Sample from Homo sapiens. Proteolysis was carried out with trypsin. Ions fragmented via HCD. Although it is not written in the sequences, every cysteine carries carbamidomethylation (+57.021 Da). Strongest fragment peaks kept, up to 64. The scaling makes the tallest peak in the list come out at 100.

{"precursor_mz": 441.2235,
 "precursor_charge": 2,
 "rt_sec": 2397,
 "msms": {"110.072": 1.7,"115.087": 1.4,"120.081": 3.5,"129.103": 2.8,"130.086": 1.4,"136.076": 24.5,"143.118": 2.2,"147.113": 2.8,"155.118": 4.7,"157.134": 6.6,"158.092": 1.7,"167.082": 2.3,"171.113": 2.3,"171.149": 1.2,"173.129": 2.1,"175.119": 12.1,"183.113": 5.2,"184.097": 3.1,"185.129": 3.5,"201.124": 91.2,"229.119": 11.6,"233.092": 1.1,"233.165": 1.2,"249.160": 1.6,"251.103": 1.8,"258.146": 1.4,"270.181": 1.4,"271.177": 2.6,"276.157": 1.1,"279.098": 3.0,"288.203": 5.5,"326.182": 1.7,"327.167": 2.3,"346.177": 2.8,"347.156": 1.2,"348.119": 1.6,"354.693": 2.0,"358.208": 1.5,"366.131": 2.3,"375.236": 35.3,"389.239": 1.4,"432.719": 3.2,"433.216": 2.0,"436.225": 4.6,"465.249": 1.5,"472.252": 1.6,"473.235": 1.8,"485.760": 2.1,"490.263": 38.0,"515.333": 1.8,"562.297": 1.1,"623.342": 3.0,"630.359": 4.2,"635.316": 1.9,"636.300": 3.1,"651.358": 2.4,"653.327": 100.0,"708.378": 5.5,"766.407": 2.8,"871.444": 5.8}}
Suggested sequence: N[+0.9840]LYDSIR (firm, 99%)
Modified residues: deamidation on N1
Chemical formula: C38H60N10O14
Matched intensity: 77%
Bond coverage: 6 of 6
Protein match: Cytohesin-2 (CYTH2, Q99418)
Taxon: Homo sapiens
Neutral mass: 880.432 Da
Fragment matches:
653.327	y5
201.124	a2
490.263	y4
375.236	y3
136.076	immonium Y
175.119	y1
229.119	b2
288.203	y2
636.300	y5-17
279.098	int. YD
766.407	y6
271.177	y2-17
366.131	int. YDS
327.167	y5^2
635.316	y5-18
473.235	y4-17
251.103	int. YD-28
158.092	y1-17
348.119	int. YDS-18
472.252	y4-18
358.208	y3-17